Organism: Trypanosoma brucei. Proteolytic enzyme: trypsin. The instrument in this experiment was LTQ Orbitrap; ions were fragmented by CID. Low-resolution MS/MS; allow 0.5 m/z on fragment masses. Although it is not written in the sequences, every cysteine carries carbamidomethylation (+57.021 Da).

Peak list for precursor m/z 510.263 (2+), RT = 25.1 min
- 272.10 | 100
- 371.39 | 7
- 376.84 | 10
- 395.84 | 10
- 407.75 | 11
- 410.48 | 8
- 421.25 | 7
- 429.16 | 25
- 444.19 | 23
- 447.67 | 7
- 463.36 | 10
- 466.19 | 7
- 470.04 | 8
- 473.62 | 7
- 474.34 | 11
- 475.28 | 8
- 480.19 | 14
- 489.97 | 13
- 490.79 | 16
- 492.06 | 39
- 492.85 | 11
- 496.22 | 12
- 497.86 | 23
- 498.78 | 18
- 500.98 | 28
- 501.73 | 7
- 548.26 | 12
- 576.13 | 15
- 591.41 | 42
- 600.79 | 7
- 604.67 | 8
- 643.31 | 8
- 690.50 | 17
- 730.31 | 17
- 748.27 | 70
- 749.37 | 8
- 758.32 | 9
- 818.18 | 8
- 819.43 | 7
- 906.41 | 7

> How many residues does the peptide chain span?
The peptide has 9 residues.

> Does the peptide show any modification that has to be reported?
No, nothing to report.

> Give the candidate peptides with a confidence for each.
{"LSEVFGDPR": "99%"}

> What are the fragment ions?
272.10 (y2); 429.16 (b4); 444.19 (y4); 548.26 (a5); 576.13 (b5); 591.41 (y5); 730.31 (b7-H2O); 748.27 (b7); 749.37 (b7 iso1); 819.43 (y7); 906.41 (y8)

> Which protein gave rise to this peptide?
Fatty acyl CoA synthetase, putative (Tb10.70.4200, Q38BS1), residues 302 to 310.

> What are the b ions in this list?
b4, b5 and b7.

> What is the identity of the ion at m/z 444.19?
It is y4 at m/z 444.19: the last 4 residues (GDPR), charge 1+.

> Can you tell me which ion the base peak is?
The identity of the m/z 272.10 peak is y2: the last 2 residues (PR), charge 1+.